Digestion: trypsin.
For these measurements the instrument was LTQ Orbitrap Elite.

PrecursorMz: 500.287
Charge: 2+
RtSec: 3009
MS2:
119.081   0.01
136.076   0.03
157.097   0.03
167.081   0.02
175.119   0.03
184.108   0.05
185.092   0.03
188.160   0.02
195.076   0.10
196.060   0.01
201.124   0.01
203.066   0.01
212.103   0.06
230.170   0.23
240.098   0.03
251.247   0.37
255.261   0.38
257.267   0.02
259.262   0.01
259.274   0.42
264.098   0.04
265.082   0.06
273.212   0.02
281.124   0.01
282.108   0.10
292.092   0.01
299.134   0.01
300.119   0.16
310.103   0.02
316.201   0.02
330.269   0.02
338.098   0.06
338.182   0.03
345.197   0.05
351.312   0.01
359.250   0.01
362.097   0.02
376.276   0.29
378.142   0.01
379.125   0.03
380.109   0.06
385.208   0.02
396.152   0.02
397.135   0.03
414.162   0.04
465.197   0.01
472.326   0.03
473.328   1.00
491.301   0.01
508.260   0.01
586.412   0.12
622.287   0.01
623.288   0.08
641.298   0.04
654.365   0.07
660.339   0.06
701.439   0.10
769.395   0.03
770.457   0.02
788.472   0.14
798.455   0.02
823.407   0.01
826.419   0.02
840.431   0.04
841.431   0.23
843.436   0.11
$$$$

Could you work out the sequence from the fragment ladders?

The precursor, m/z 500.287 with charge state 2+, has neutral mass 998.559 Da.

The y series goes from the C-terminus, and its starting value is water plus a proton (19.018):
y1 376.276: +357.258 = K(+229.16)
y2 473.328: +97.052 = P
y3 586.412: +113.084 = L/I
y4 701.439: +115.027 = D
y5 788.472: +87.033 = S
From the last y ion to the whole peptide (MH+): 211.09 = a gap that fits N + P (order open)

b ions read from the N-terminal end; the starting point is a proton (1.007):
b2 212.103: +211.096 = a gap that fits N + P (order open)
b3 299.134: +87.031 = S
b4 414.162: +115.028 = D
Taking water and the last b ion from MH+ leaves 567.39 = an open gap

The steps fix (211.096 Da)SDLPK(tmt), where a mass stands for residues that they leave open. Each L may be isoleucine.

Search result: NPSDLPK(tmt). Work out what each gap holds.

211.096 = NP (calculated 211.096)
Total: 998.560 Da calculated, 998.559 Da from the precursor.

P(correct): 99%
Peak identities: 376.28 -> y1; 473.33 -> y2; 586.41 -> y3; 701.44 -> y4; 788.47 -> y5; 212.10 -> b2; 299.13 -> b3; 414.16 -> b4; 359.25 -> y1-NH3; 770.46 -> y5-H2O; 195.08 -> b2-NH3; 281.12 -> b3-H2O; 282.11 -> b3-NH3; 396.15 -> b4-H2O; 397.14 -> b4-NH3; 184.11 -> a2; 157.10 -> int PS-CO; 167.08 -> int PS-H2O; 185.09 -> int PS; 203.07 -> int SD; 300.12 -> int PSD; 230.17 -> intact tag